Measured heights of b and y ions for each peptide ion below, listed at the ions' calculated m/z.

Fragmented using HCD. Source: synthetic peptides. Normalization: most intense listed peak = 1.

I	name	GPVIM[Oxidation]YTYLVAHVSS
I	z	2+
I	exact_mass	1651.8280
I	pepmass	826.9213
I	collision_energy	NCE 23
m/z, rel_int, assignment
155.081, 0.20, b2
193.082, 0.03, y2
254.150, 0.56, b3
292.150, 0.03, y3
367.234, 0.32, b4
429.209, 0.27, y4
500.246, 0.43, y5
514.269, 0.41, b5
599.315, 0.32, y6
643.808, 0.02, y11++
677.333, 0.21, b6
681.350, 0.64, b12++
700.350, 0.31, y12++
712.399, 0.20, y7
730.884, 1.00, b13++
749.884, 0.01, y13++
774.400, 0.64, b14++
778.380, 0.14, b7
798.411, 0.11, y14++
875.462, 0.21, y8
941.444, 0.09, b8
976.510, 0.28, y9
1054.528, 0.15, b9
1139.573, 0.39, y10
1153.596, 0.16, b10
1224.633, 0.11, b11
1286.609, 0.45, y11
1361.692, 0.02, b12
1399.693, 0.22, y12
1460.761, 0.01, b13
1498.761, 0.03, y13
$$$$

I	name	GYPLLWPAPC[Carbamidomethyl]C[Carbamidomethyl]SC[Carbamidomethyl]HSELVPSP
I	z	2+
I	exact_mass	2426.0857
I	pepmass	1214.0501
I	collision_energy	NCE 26
m/z, rel_int, assignment
116.071, 0.10, y1
203.103, 0.08, y2
300.155, 0.74, y3
318.145, 0.09, b3
399.224, 0.12, y4
431.229, 0.18, b4
544.313, 0.62, b5
730.392, 0.85, b6
849.358, 0.10, y15++
898.482, 0.12, b8
942.397, 0.16, y16++
1014.942, 0.14, b17++
1064.476, 0.37, b18++
1104.008, 0.25, y19++
1529.618, 0.16, y13
1600.655, 0.06, y14
1697.708, 1.00, y15
1883.787, 0.18, y16
$$$$

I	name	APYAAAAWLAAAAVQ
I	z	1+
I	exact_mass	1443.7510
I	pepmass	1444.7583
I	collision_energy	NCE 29
m/z, rel_int, assignment
147.076, 0.01, y1
169.097, 0.01, b2
246.145, 0.02, y2
332.160, 0.19, b3
388.219, 0.01, y4
403.198, 0.35, b4
474.235, 0.51, b5
530.293, 0.02, y6
545.272, 0.82, b6
616.309, 0.81, b7
643.377, 0.02, y7
802.388, 0.73, b8
915.472, 1.00, b9
986.509, 0.92, b10
1057.547, 0.79, b11
1128.584, 0.59, b12
1199.621, 0.30, b13
1298.689, 0.09, b14
$$$$

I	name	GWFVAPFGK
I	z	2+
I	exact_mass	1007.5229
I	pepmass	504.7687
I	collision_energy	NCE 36
m/z, rel_int, assignment
147.113, 0.04, y1
204.134, 0.30, y2
244.108, 0.68, b2
351.203, 0.17, y3
391.176, 0.05, b3
448.255, 1.00, y4
519.293, 0.48, y5
618.361, 0.16, y6
765.429, 0.20, y7
$$$$

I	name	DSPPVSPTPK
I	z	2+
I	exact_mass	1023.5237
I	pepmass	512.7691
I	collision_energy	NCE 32
m/z, rel_int, assignment
147.113, 0.02, y1
203.066, 0.03, b2
244.166, 0.08, y2
300.119, 0.01, b3
345.213, 0.01, y3
363.213, 0.15, y7++
397.172, 0.01, b4
411.740, 1.00, y8++
442.266, 0.03, y4
455.256, 0.01, y9++
529.298, 0.06, y5
628.366, 0.04, y6
725.419, 0.35, y7
822.472, 0.11, y8
$$$$

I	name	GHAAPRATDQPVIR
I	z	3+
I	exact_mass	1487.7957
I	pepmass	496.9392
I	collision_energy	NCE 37
m/z, rel_int, assignment
175.119, 0.18, y1
195.088, 0.57, b2
242.666, 0.02, y4++
266.125, 0.12, b3
288.203, 0.03, y2
337.162, 0.03, b4
387.271, 0.03, y3
439.217, 0.02, b9++
484.324, 0.16, y4
503.247, 0.04, b10++
528.301, 0.01, y9++
551.773, 0.01, b11++
576.828, 0.15, y10++
612.383, 0.42, y5
647.865, 1.00, y12++
727.410, 0.03, y6
828.457, 0.04, y7
877.427, 0.02, b9
899.495, 0.09, y8
1005.486, 0.02, b10
$$$$

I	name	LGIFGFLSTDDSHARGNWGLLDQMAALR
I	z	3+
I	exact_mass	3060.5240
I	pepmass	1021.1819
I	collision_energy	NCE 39
m/z, rel_int, assignment
171.113, 0.23, b2
175.119, 0.82, y1
284.197, 0.28, b3
288.203, 0.11, y2
359.240, 0.07, y3
430.277, 0.14, y4
488.287, 0.05, b5
561.318, 0.08, y5
689.376, 1.00, y6
804.403, 0.16, y7
904.970, 0.06, y16++
917.487, 0.09, y8
948.487, 0.57, y17++
1006.000, 0.16, y18++
1087.593, 0.22, y10
1114.037, 0.10, y20++
1157.553, 0.28, y21++
1316.140, 0.06, y24++
1316.634, 0.41, b24++
1387.715, 0.06, y12
1389.674, 0.08, y25++
1390.664, 0.18, b13
1444.737, 0.14, y13
$$$$